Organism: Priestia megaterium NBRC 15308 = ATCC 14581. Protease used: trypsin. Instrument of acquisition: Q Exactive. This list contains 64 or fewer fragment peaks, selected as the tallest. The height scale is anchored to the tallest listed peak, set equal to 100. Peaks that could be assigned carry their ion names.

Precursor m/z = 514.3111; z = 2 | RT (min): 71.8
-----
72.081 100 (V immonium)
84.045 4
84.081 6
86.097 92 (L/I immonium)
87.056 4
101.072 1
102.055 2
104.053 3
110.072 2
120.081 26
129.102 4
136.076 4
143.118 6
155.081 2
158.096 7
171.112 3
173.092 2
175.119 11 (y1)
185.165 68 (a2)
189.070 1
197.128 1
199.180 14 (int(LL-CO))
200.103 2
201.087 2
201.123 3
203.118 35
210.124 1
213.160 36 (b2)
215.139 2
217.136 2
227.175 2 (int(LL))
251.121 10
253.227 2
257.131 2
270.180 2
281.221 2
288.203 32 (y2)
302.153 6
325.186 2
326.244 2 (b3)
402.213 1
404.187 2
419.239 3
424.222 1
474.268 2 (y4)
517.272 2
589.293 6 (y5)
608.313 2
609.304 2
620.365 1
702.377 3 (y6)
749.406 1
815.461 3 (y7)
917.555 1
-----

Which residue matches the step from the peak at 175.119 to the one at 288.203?
gap=113.084; residue=leucine or isoleucine (L/I); residue mass=113.084

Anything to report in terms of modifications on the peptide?
No, nothing to report.

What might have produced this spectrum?
VLLIDADLR
Confidence: near certain, 99%

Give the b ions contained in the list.
b2 and b3.

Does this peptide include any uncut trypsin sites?
No, none.

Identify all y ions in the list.
y1, y2, y4, y5, y6 and y7.

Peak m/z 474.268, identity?
m/z 474.268 is labelled y4, which refers to the last 4 residues (ADLR), charge 1+.